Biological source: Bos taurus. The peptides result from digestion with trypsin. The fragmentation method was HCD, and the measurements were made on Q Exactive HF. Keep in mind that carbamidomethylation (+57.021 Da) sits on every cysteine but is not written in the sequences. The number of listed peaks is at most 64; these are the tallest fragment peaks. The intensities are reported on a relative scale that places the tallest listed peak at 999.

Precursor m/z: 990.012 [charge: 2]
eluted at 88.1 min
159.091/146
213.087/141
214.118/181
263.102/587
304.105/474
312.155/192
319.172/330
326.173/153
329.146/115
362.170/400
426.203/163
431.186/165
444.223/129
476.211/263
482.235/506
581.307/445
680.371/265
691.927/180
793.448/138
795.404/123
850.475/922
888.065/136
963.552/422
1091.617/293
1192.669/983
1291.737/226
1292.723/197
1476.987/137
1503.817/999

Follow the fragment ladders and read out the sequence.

The precursor is at m/z 990.012, its charge is 2+, and its neutral mass is 1978.009 Da.

y ladder, starting at 19.018 for water plus a proton, read from the C-terminus:
y(n) 319.172: +300.154 = an open gap
y(n) 482.235: +163.063 = Y
y(n) 581.307: +99.072 = V
y(n) 680.371: +99.064 = V
y(n) 793.448: +113.077 = L/I
y(n) 850.475: +57.027 = G
y(n) 963.552: +113.077 = L/I
y(n) 1091.617: +128.065 = Q
y(n) 1192.669: +101.052 = T
y(n) 1291.737: +99.068 = V
y(n) 1503.817: +212.080 = possibly D + P
Subtract the last y ion from the whole peptide (MH+): 475.20 = an open gap

In the b series, reading runs from the N-terminus and begins at a proton (1.007):
b2 263.102: +262.095 = possibly D + F, or M + M
b3 362.170: +99.068 = V
b4 476.211: +114.041 = N

These singly charged ions give only part of the sequence: <262.095>VN<212.080>VTQLGLVVY<300.154>. L is written for L/I.

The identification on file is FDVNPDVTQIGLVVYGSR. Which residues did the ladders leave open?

FD weighs 262.095, for the gap of 262.095.
PD weighs 212.080, for the gap of 212.080.
GSR weighs 300.155, for the gap of 300.154.
Total: 1978.016 Da calculated, 1978.009 Da from the precursor.

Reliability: very high, 99%
Peak annotations: 319.172 = y(3)+ +GSR | 482.235 = y(4)+ +Y | 581.307 = y(5)+ +V | 680.371 = y(6)+ +V | 793.448 = y(7)+ +L | 850.475 = y(8)+ +G | 963.552 = y(9)+ +I | 1091.617 = y(10)+ +Q | 1192.669 = y(11)+ +T | 1291.737 = y(12)+ +V | 1503.817 = y(14)+ +PD | 263.102 = b(2)+ +FD | 362.170 = b(3)+ +V | 476.211 = b(4)+ +N | 213.087 = internal PD | 214.118 = internal VN | 312.155 = internal PDV | 329.146 = internal DVN